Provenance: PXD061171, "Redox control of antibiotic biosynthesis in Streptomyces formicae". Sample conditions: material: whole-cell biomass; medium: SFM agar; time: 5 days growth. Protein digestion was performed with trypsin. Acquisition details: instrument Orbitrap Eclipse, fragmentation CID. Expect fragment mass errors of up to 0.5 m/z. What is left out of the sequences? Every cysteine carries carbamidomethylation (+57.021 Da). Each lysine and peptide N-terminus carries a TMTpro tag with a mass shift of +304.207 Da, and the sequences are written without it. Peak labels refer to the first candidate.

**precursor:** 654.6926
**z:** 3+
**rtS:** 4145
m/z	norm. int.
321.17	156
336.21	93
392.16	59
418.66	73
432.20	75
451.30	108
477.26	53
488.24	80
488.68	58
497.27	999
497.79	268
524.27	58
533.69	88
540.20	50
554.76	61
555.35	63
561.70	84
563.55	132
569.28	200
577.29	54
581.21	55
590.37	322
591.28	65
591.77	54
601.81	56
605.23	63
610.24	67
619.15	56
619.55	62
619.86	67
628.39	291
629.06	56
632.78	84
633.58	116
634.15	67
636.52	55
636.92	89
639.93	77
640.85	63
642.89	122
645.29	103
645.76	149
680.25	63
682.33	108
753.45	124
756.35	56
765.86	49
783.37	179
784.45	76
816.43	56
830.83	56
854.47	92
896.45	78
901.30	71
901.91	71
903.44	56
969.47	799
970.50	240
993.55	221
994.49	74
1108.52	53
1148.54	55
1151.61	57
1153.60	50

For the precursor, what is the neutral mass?
1961.056 Da, i.e. (m/z − 1.00728) × 3.

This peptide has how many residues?
Number of residues: 15.

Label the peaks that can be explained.
432.20	y4
569.28	y5 +H
682.33	y6 +L
783.37	y7 +T
392.16	y7++
896.45	y8 +L
993.55	y9 +P
497.27	y9++
1108.52	y10 +D
554.76	y10++
605.23	y11++ +T
477.26	b2 +TA
753.45	b4 +LY
854.47	b5 +T
969.47	b6 +D
533.69	b7++ +P
765.86	b11++
488.24	y9-H2O++
590.37	b3 or b8++
784.45	y7 13C
970.50	b6 13C
994.49	y9 13C

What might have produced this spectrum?
TALYTDPLTLHEGAR
Confidence: 0.99

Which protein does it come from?
TRAP transporter solute receptor, TAXI family (KY5_5913c, A0A291QGU2), residues 309 to 323.

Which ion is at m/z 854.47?
m/z 854.47 = b5; the first 5 residues (TALYT), charge 1+.